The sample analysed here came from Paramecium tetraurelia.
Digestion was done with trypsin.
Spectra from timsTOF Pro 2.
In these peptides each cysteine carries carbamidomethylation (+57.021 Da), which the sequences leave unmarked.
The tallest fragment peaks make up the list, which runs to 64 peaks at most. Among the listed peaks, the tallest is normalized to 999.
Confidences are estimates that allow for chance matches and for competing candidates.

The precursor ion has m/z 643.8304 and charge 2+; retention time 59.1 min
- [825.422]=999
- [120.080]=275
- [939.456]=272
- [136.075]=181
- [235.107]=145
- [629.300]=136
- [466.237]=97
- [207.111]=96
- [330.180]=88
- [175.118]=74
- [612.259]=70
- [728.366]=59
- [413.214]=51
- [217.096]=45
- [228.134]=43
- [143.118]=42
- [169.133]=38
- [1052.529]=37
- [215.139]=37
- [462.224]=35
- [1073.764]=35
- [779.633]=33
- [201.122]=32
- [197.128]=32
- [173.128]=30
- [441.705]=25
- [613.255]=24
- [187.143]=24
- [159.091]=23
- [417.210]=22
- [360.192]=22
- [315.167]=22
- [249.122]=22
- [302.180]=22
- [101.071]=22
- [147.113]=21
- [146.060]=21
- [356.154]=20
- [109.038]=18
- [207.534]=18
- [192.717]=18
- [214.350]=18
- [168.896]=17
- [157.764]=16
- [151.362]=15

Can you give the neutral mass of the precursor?
Result 1285.646 Da; calc: (m/z − 1.00728) × 2.

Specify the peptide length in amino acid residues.
Its length is 11 residues.

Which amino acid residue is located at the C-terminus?
Arginine (R)

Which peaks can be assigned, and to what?
825.422 is y7, 120.080 is imm F, 939.456 is y8, 136.075 is imm Y, 235.107 is b2, 629.300 is y5, 466.237 is y4, 207.111 is a2, 330.180 is b3-H2O, 175.118 is y1, 728.366 is y6, 413.214 is y7 2+, 217.096 is b2-H2O, 228.134 is internal-LN, 169.133 is internal-PV-CO, 201.122 is internal-SL, 197.128 is internal-PV, 173.128 is internal-SL-CO, 360.192 is internal-PVY, 315.167 is internal-SLN

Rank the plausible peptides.
FSLNPVYYGAR
Conf.: 0.99